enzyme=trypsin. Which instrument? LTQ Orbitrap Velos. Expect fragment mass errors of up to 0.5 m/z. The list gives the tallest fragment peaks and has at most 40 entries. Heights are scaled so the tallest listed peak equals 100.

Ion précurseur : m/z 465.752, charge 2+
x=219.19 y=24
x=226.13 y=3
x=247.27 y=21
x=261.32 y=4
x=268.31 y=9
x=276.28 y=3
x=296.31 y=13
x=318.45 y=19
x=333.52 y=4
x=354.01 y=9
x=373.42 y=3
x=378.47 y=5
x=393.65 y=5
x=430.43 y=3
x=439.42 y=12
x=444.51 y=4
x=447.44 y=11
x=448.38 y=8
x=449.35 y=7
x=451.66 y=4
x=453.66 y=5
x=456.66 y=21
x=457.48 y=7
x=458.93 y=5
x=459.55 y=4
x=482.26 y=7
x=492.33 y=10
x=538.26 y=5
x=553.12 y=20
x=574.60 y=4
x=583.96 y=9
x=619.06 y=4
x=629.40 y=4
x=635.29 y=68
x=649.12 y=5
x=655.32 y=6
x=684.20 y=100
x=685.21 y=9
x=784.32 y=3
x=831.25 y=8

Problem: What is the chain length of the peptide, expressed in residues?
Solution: 8 amino acid residues.

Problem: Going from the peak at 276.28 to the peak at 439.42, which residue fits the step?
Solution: The spacing comes out at 163.14. That corresponds to tyrosine (Y), residue mass 163.06.

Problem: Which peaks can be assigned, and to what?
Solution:
| m/z | ion |
|---|---|
| 268.31 | a3 |
| 276.28 | y2 |
| 296.31 | b3 |
| 318.45 | y5^2 |
| 354.01 | y6^2 |
| 439.42 | y3 |
| 456.66 | prec-H2O^2 |
| 492.33 | b5 |
| 538.26 | y4 |
| 635.29 | y5 |
| 655.32 | b6 |
| 784.32 | b7 |

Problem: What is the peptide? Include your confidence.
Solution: [Gln->pyro-Glu]-QLAPVYEK (confident)

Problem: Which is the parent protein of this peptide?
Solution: Protein disulfide-isomerase (BEMITA_LOCUS9406, A0A9P0AFJ2), residues 401 to 408.